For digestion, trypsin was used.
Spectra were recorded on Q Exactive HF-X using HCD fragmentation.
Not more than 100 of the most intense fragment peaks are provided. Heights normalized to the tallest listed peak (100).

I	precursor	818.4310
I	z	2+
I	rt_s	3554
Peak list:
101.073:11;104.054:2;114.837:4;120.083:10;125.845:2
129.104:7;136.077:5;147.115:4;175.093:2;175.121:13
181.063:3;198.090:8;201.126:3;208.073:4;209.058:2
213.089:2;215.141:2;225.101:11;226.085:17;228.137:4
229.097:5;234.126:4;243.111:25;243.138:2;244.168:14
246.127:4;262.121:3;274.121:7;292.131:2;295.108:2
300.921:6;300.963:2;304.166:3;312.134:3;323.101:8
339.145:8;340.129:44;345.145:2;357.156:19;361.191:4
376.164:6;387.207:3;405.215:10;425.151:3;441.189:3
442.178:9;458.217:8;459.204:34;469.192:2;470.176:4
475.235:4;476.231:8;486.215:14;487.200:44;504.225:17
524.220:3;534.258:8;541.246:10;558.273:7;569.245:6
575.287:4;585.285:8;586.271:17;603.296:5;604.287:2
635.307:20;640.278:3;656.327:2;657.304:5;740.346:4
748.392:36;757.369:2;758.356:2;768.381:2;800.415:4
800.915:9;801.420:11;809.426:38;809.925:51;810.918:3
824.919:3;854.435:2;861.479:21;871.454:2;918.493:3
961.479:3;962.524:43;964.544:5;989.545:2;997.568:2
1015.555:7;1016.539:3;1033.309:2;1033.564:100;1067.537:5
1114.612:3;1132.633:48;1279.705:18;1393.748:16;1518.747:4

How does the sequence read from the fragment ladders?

The uncharged mass of the precursor at m/z 818.4310 (2+) is 1634.847 Da.

y series from the C-terminal end, starting value H2O + H+ (19.018):
y1 175.121: +156.103 = R
y2 304.166: +129.045 = E
y3 405.215: +101.049 = T
y4 534.258: +129.043 = E
y5 635.307: +101.049 = T
y6 748.392: +113.085 = L/I
y7 861.479: +113.087 = L/I
y8 962.524: +101.045 = T
y9 1033.564: +71.040 = A
y10 1132.633: +99.069 = V
y11 1279.705: +147.072 = F
y12 1393.748: +114.043 = N
Remainder from the last y ion to MH+: 242.11 = perhaps E + L/I, or N + Q (order unknown)

The b ladder begins at 1.007 (a proton) and is read from the N-terminus:
b2 243.111: +242.104 = perhaps N + Q (order unknown)
b3 357.156: +114.045 = N
b4 504.225: +147.069 = F
b5 603.296: +99.071 = V

That gives [242.104 Da]NFVATLLTETER; these steps do not settle the rest. L stands for leucine or isoleucine, which have the same mass.

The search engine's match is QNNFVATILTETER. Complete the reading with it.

242.104 Da is QN, whose residues add up to 242.102.
The whole peptide comes to 1634.826 Da, against 1634.847 measured.

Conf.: 0.99
Identified fragments: [(1033.56, "y9"), (809.93, "p-H2O 2+ iso1"), (1132.63, "y10"), (340.13, "b3-NH3"), (487.20, "b4-NH3"), (962.52, "y8"), (809.43, "p-H2O 2+"), (748.39, "y6"), (243.11, "b2"), (861.48, "y7"), (635.31, "y5"), (357.16, "b3"), (1279.71, "y11"), (504.23, "b4"), (226.09, "b2-NH3"), (586.27, "b5-NH3"), (1393.75, "y12"), (486.22, "b4-H2O"), (175.12, "y1"), (225.10, "b2-H2O"), (101.07, "a1"), (405.22, "y3"), (120.08, "imm(F)"), (339.15, "b3-H2O"), (476.23, "a4"), (534.26, "y4"), (585.29, "b5-H2O"), (1015.56, "y9-H2O"), (376.16, "int. NNF"), (603.30, "b5"), (229.10, "int. NN"), (657.30, "b6-NH3"), (361.19, "int. NFV"), (475.24, "int. NNFV"), (234.13, "int. NF-CO"), (1016.54, "y9-NH3"), (262.12, "int. NF"), (304.17, "y2"), (387.21, "y3-H2O"), (215.14, "int. TI"), (758.36, "b7-NH3"), (656.33, "b6-H2O"), (757.37, "b7-H2O")]